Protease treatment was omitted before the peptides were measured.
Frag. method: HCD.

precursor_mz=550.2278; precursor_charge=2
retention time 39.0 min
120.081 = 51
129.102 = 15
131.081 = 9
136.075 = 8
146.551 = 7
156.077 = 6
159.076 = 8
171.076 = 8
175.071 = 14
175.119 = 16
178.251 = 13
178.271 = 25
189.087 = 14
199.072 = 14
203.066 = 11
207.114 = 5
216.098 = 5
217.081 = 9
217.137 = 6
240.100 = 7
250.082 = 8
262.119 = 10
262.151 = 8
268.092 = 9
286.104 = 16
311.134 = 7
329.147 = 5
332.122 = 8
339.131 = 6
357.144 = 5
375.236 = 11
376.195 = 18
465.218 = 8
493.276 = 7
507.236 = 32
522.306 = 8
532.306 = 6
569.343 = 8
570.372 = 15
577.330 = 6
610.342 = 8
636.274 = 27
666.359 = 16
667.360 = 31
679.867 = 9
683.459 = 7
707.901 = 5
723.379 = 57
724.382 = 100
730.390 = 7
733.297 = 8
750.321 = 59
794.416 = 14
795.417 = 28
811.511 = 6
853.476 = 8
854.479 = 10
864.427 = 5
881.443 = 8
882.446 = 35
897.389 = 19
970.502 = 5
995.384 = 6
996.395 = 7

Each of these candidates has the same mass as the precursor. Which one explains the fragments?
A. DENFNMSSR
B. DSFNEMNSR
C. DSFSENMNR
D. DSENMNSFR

The answer is DSFNEMNSR, option B. How many b and y ions match? 2 for A, 8 for B, 4 for C and 3 for D.

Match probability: 99%
Explained peaks:
- 175.119: y1 +R
- 262.151: y2 +S
- 376.195: y3 +N
- 507.236: y4 +M
- 636.274: y5 +E
- 750.321: y6 +N
- 897.389: y7 +F
- 203.066: b2 +DS
- 733.297: y6-NH3
- 332.122: b3-H2O
- 175.071: a2
- 120.081: imm. F